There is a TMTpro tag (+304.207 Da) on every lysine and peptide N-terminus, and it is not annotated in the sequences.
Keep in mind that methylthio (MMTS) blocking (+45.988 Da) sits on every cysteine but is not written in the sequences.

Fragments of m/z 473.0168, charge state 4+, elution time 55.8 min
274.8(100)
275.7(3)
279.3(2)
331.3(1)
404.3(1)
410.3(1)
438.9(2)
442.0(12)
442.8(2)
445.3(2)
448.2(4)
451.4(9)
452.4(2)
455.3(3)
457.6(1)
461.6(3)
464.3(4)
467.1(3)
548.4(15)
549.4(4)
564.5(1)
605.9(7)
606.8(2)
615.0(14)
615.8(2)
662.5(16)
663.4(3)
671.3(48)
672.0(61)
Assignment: GEGPDVHMTLPK [98%]
PTMs: only the fixed ones; Elemental formula: C71[13C]14H139N17[15N]4O24S; Calculated monoisotopic mass: 1888.0374 Da; Precursor mass error: +0.4 ppm; Explained intensity: 65%; Cleavages seen: 3 of 11; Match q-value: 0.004; Protein match: Neuroblast differentiation-associated protein AHNAK (AHNAK, Q09666); Neutral mass: 1888.038 Da; Residues the ladder does not order: G1-E2, G3-T9, L10-P11
Fragment matches: y2 2+ or b3 2+ at 274.8 | y1 at 451.4 | y1 iso1 at 452.4 | y10 3+ at 467.1 | y2 or b3 at 548.4 | b9-H2O 2+ at 605.9 | b9 2+ at 615.0 | b10-H2O 2+ or y9-H2O 2+ at 662.5 | y9 2+ or b10 2+ at 671.3

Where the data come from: The sample analysed here came from Homo sapiens. Experimental condition: strain: neuroblastoma cell line expressing inducible ALK-BirA*; material: cells; extract: streptavidin pull-down of biotinylated proteins. Proteins were proteolysed with trypsin. MS instrument: Orbitrap Fusion Lumos | fragmentation: CID. Expect fragment mass errors of up to 0.5 m/z.